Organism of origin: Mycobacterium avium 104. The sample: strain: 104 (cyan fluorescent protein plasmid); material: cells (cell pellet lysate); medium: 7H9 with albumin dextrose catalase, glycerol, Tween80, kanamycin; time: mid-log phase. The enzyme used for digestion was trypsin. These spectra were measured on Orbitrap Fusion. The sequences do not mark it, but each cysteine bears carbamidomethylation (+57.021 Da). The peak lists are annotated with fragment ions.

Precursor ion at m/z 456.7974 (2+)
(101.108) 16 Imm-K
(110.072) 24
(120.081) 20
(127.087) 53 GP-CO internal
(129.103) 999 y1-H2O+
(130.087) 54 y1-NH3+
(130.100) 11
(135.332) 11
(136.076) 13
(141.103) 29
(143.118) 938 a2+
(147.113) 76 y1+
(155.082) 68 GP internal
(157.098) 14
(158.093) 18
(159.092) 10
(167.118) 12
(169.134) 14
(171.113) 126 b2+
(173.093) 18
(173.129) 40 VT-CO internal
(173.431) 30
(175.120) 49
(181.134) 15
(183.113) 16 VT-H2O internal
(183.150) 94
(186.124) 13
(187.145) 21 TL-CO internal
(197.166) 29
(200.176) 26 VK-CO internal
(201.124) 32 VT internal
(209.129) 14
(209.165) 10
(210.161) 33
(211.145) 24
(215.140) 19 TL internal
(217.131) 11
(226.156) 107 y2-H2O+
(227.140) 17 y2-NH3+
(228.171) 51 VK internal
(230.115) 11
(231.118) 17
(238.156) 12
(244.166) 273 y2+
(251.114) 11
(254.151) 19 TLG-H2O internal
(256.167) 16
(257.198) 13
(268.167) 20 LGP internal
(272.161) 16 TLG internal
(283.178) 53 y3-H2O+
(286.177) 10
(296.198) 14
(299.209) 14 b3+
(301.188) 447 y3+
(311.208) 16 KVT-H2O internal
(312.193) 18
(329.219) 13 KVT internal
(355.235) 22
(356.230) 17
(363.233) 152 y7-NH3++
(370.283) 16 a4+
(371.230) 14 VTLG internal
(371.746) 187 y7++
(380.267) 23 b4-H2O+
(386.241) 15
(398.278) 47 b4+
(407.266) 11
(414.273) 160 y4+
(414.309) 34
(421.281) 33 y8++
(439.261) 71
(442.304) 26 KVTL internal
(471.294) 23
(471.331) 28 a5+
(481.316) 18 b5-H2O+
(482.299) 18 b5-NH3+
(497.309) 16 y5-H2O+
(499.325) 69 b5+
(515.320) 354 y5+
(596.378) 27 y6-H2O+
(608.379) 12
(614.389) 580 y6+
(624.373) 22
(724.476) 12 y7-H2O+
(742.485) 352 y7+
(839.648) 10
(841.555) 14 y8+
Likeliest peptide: AVKVTLGPK
Confidence: almost certain, 99%
Precursor mass error: -0.2 ppm | Bonds covered: 8 of 8 | Stretches of unproven order: none